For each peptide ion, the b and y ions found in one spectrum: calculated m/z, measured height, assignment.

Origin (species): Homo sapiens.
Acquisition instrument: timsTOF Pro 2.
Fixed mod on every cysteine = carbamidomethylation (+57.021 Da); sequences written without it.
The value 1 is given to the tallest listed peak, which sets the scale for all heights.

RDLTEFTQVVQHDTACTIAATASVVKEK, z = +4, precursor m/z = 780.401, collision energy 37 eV
(404.2504, 0.725) <y3>
(431.2556, 0.350) <y8^2+>
(466.7742, 0.962) <y9^2+>
(486.2671, 0.569) <b4>
(496.2458, 0.750) <b8^2+>
(502.2928, 0.494) <y10^2+>
(503.3188, 0.875) <y4>
(545.7800, 0.688) <b9^2+>
(602.3872, 0.400) <y5>
(609.3586, 0.581) <y12^2+>
(615.3097, 0.556) <b5>
(659.3435, 0.431) <b11^2+>
(689.4192, 0.531) <y6>
(727.8730, 0.312) <b12^2+>
(760.4564, 0.731) <y7>
(762.3781, 0.387) <b6>
(835.9103, 0.356) <b14^2+>
(861.5040, 0.900) <y8>
(863.4258, 0.406) <b7>
(871.4288, 0.550) <b15^2+>
(901.4593, 0.481) <y17^2+>
(932.5411, 0.763) <y9>
(951.4442, 0.194) <b16^2+>
(965.4886, 0.594) <y18^2+>
(1001.9680, 0.812) <b17^2+>
(1003.5782, 0.375) <y10>
(1015.0228, 0.900) <y19^2+>
(1058.5100, 0.488) <b18^2+>
(1090.5527, 0.469) <b9>
(1094.0286, 0.131) <b19^2+>
(1116.6624, 0.312) <y11>
(1129.5471, 1.000) <b20^2+>
(1189.6212, 0.069) <b10>
(1358.1740, 0.400) <b25^2+>

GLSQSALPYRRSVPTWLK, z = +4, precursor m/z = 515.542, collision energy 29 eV
(473.2354, 0.656) <b5>
(615.3411, 1.000) <b11^2+>
(644.3766, 0.695) <y5>
(701.9013, 0.749) <y11^2+>
(708.3913, 0.324) <b13^2+>
(754.4094, 0.861) <b8>
(758.4434, 0.874) <y12^2+>
(793.9619, 0.868) <y13^2+>
(807.4415, 0.629) <b15^2+>
(830.4771, 0.364) <y7>
(837.4779, 0.636) <y14^2+>
(901.5072, 0.563) <y15^2+>
(986.5782, 0.338) <y8>

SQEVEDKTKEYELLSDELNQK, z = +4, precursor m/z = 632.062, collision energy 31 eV
(216.0979, 0.575) <b2>
(275.1714, 1.000) <y2>
(345.1405, 0.775) <b3>
(373.6876, 0.706) <y6^2+>
(389.2143, 0.456) <y3>
(417.2036, 0.831) <y7^2+>
(444.2089, 0.700) <b4>
(473.7456, 0.719) <y8^2+>
(502.2984, 0.456) <y4>
(523.2617, 0.781) <b9^2+>
(573.2515, 0.431) <b5>
(587.7830, 0.856) <b10^2+>
(631.3409, 0.350) <y5>
(669.3146, 0.694) <b11^2+>
(676.3406, 0.812) <y11^2+>
(733.8359, 0.794) <b12^2+>
(746.3679, 0.562) <y6>
(790.3779, 0.894) <b13^2+>
(816.3734, 0.213) <b7>
(833.4000, 0.525) <y7>
(846.9200, 0.663) <b14^2+>
(917.4211, 0.663) <b8>
(946.4840, 0.438) <y8>
(1012.4708, 0.381) <b17^2+>
(1059.5681, 0.425) <y9>
(1126.0343, 0.462) <b19^2+>
(1188.6107, 0.194) <y10>

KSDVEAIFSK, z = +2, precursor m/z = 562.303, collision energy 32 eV
(234.1448, 0.444) <y2>
(331.1612, 0.546) <b3>
(381.2133, 1.000) <y3>
(430.2296, 0.468) <b4>
(559.2722, 0.046) <b5>
(565.3344, 0.444) <y5>
(630.3093, 0.537) <b6>
(694.3770, 0.454) <y6>
(743.3934, 0.319) <b7>
(793.4454, 0.120) <y7>
(890.4618, 0.384) <b8>
(908.4724, 0.477) <y8>
(977.4938, 0.481) <b9>
(995.5044, 0.667) <y9>

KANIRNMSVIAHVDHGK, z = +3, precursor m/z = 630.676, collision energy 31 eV
(341.1932, 0.560) <y3>
(346.6774, 0.367) <y6^2+>
(382.1959, 0.426) <y7^2+>
(414.7291, 0.098) <b7^2+>
(438.7379, 1.000) <y8^2+>
(456.2201, 0.569) <y4>
(458.2451, 0.306) <b8^2+>
(507.7793, 0.637) <b9^2+>
(531.7881, 0.363) <y10^2+>
(555.2885, 0.283) <y5>
(564.3214, 0.762) <b10^2+>
(583.3674, 0.152) <b5>
(599.8399, 0.381) <b11^2+>
(668.3693, 0.317) <b12^2+>
(692.3475, 0.354) <y6>
(697.4104, 0.141) <b6>
(717.9036, 0.352) <b13^2+>
(732.3804, 0.156) <y13^2+>
(763.3846, 0.317) <y7>
(775.4170, 0.413) <b14^2+>
(828.4509, 0.116) <b7>
(843.9465, 0.717) <b15^2+>
(845.9439, 0.193) <y15^2+>
(872.4572, 0.408) <b16^2+>
(876.4686, 0.107) <y8>
(881.4625, 0.635) <y16^2+>
(915.4829, 0.091) <b8>
(975.5370, 0.154) <y9>
(1014.5513, 0.222) <b9>
(1062.5691, 0.306) <y10>
(1127.6354, 0.057) <b10>
(1198.6725, 0.200) <b11>

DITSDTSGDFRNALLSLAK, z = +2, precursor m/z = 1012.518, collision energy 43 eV
(218.1499, 0.435) <y2>
(330.1660, 0.471) <b3>
(331.2340, 0.398) <y3>
(418.2660, 1.000) <y4>
(531.3501, 0.508) <y5>
(532.2249, 0.398) <b5>
(633.2726, 0.623) <b6>
(644.4341, 0.194) <y6>
(715.4713, 0.314) <y7>
(829.5142, 0.539) <y8>
(892.3530, 0.351) <b9>
(985.6153, 0.508) <y9>
(1039.4215, 0.304) <b10>
(1132.6837, 0.120) <y10>
(1195.5226, 0.251) <b11>
(1309.5656, 0.236) <b12>
(1380.6027, 0.335) <b13>
(1391.7642, 0.162) <y13>
(1493.6866, 0.304) <b14>
(1606.7708, 0.304) <b15>
(1607.8387, 0.173) <y15>
(1694.8708, 0.094) <y16>

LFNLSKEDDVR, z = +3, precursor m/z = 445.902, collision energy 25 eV
(261.1598, 0.394) <b2>
(274.1874, 0.406) <y2>
(424.7090, 0.586) <y7^2+>
(474.2453, 0.382) <b8^2+>
(481.2511, 0.442) <y8^2+>
(538.2725, 0.538) <y9^2+>
(581.2930, 0.325) <b10^2+>
(611.8068, 0.285) <y10^2+>
(633.2839, 1.000) <y5>
(761.3788, 0.410) <y6>
(848.4108, 0.281) <y7>
(961.4949, 0.237) <y8>
(1075.5378, 0.277) <y9>

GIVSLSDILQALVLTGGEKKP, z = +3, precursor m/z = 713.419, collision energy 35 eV
(357.2133, 0.751) <b4>
(501.3031, 0.367) <y4>
(620.8666, 0.271) <y12^2+>
(672.3563, 0.181) <b7>
(677.4086, 0.627) <y13^2+>
(716.3937, 0.322) <y7>
(733.9507, 0.571) <y14^2+>
(791.4642, 0.384) <y15^2+>
(829.4778, 0.831) <y8>
(834.9802, 0.938) <y16^2+>
(891.5222, 0.056) <y17^2+>
(928.5462, 0.610) <y9>
(935.0382, 1.000) <y18^2+>
(984.5724, 0.989) <y19^2+>
(1041.6302, 0.587) <y10>
(1112.6674, 0.209) <y11>
(1210.7042, 0.056) <b12>
(1240.7260, 0.412) <y12>
(1353.8101, 0.418) <y13>

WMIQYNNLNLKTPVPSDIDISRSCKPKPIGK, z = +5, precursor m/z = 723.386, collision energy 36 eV
(318.1271, 0.325) <b2>
(414.2711, 0.325) <y4>
(431.2112, 0.488) <b3>
(542.3661, 0.297) <y5>
(559.2697, 1.000) <b4>
(629.3585, 0.440) <y11^2+>
(639.4188, 0.455) <y6>
(685.9005, 0.426) <y12^2+>
(722.3331, 0.426) <b5>
(743.4139, 0.402) <y13^2+>
(760.3900, 0.583) <b12^2+>
(767.5138, 0.373) <y7>
(799.9560, 0.598) <y14^2+>
(857.4694, 0.526) <y15^2+>
(900.9855, 0.383) <y16^2+>
(906.9769, 0.483) <b15^2+>
(927.5444, 0.354) <y8>
(949.5118, 0.842) <y17^2+>
(950.4189, 0.263) <b7>
(999.0460, 0.603) <y18^2+>
(1014.5765, 0.311) <y9>
(1047.5724, 0.435) <y19^2+>
(1063.5029, 0.100) <b8>
(1064.5485, 0.373) <b18^2+>
(1098.0963, 0.555) <y20^2+>
(1162.1438, 0.321) <y21^2+>
(1178.6039, 0.230) <b20^2+>
(1218.6858, 0.344) <y22^2+>
(1290.6300, 0.344) <b10>
(1370.7937, 0.474) <y12>
(1487.7493, 0.378) <b25^2+>